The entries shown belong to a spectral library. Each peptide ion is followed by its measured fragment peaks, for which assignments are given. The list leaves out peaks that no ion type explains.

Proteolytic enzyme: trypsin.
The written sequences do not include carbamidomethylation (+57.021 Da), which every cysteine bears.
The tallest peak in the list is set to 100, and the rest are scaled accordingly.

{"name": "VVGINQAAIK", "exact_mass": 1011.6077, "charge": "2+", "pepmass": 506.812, "peak_list": [[72.081, 100, "immonium V"], [84.045, 7, "immonium Q-NH3"], [84.081, 5, "immonium K-NH3"], [86.097, 79, "immonium L/I"], [87.056, 3, "immonium N"], [101.071, 4, "immonium Q"], [129.102, 6, "y1-H2O"], [130.087, 4, "y1-NH3"], [143.118, 22, "int(GI-CO)"], [147.113, 8, "y1"], [171.113, 2, "int(GI)"], [171.149, 68, "a2"], [199.144, 18, "b2"], [243.109, 4, "int(NQ)"], [256.165, 7, "b3"], [260.196, 1, "y2"], [314.146, 3, "int(NQA)"], [331.234, 4, "y3"], [385.184, 4, "int(NQAA)"], [402.271, 5, "y4"], [413.217, 1, "int(GINQ)"], [530.330, 2, "y5"], [627.347, 1, "y6-NH3"], [644.373, 11, "y6"], [814.479, 24, "y8"], [913.538, 2, "y9"]]}
Posterior probability: 99%

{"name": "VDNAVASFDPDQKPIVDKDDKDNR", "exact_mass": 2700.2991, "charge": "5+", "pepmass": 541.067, "peak_list": [[187.108, 13, "a2"], [215.103, 19, "b2"], [240.134, 29, "int(VAS-H2O)"], [242.150, 5, "int(AVA)"], [258.145, 13, "int(VAS)"], [272.135, 10, "y2-NH3"], [285.155, 18, "int(NAV)"], [289.162, 100, "y2"], [301.114, 32, "int(DNA)"], [310.212, 6, "int(PIV)"], [324.159, 14, "y5++"], [329.145, 35, "b3"], [341.145, 34, "int(PDQ)"], [350.134, 24, "int(SFD)"], [359.157, 10, "int(DKD)"], [372.189, 22, "a4"], [381.671, 12, "y6++"], [383.155, 16, "b4-NH3"], [400.182, 66, "b4"], [404.189, 15, "y3"], [421.170, 12, "int(ASFD)"], [425.239, 12, "int(PIVD)"], [437.204, 12, "y7-NH3++"], [445.720, 15, "y7++"], [456.170, 5, "int(DPDQ)"], [499.253, 20, "b5"], [532.284, 26, "y4"], [594.969, 9, "y15+++"], [595.306, 12, "y15+++ isotope"], [647.311, 50, "y5"], [657.836, 17, "y11++"], [762.337, 56, "y6"], [890.430, 15, "y7"], [891.956, 12, "y15++"], [1005.463, 11, "y8"]]}
Posterior probability: 99%

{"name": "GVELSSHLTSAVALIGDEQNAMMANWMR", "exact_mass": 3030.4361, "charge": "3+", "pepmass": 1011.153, "peak_list": [[215.139, 21, "int(LT)"], [306.156, 8, "y2"], [492.238, 16, "y3"], [591.314, 19, "b12++"], [606.285, 53, "y4"], [677.319, 58, "y5"], [808.359, 62, "y6"], [823.446, 17, "b8"], [924.483, 13, "b9"], [939.398, 58, "y7"], [1064.546, 15, "b11-H2O"], [1082.551, 42, "b11"], [1124.493, 36, "y9"], [1181.613, 48, "b12"], [1252.629, 57, "b13"], [1365.721, 44, "b14"], [1381.598, 19, "y11"], [1478.809, 42, "b15"], [1553.632, 100, "y13"]]}
Posterior probability: 99%